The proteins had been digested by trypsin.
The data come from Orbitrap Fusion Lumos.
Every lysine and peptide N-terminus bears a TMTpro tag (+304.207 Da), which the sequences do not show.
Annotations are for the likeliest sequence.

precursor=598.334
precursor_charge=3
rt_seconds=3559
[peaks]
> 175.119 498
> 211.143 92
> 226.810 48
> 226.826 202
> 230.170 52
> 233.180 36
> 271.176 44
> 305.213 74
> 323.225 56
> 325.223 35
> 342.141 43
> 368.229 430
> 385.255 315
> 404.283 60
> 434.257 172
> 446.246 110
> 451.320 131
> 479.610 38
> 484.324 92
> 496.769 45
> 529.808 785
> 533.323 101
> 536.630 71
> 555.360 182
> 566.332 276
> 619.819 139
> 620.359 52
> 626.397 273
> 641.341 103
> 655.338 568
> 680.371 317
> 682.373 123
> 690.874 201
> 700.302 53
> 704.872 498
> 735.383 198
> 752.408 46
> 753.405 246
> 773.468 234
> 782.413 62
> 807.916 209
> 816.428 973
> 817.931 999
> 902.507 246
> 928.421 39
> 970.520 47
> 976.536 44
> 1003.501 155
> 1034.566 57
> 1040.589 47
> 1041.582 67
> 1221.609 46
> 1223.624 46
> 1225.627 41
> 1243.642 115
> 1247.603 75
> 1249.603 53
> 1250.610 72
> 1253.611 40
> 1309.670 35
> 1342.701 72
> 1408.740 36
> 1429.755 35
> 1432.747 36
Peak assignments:
y1 +R: 175.119
y3 +PI: 385.255
y4 +V: 484.324
y5 +A: 555.360
y6 +A: 626.397
y7 +F: 773.468
y8 +E: 902.507
y9^2 +R: 529.808
y12^2 +VSD: 680.371
b1 +E: 434.257
b2 +V: 533.323
b3 +S: 620.359
b4 +D: 735.383
b5^2 +R: 446.246
b8^2 +EFA: 619.819
b9 +A: 1309.670
b9^2: 655.338
b10 +V: 1408.740
b10^2: 704.872
b11^2 +P: 753.405
y2-17: 271.176
y3-17: 368.229
y9-18: 1040.589
y9-17: 1041.582
y11-17: 1243.642
y12-17: 1342.701
b6-17: 1003.501
b8-17: 1221.609
PI internal: 211.143
whole tag: 305.213
Best candidate: EVSDREFAAVPIR
Reliability: 99%
PTMs: only the fixed ones | Calculated monoisotopic mass: 1791.9804 Da | Bonds covered: 12 of 12 | Residues whose order the peaks leave open: none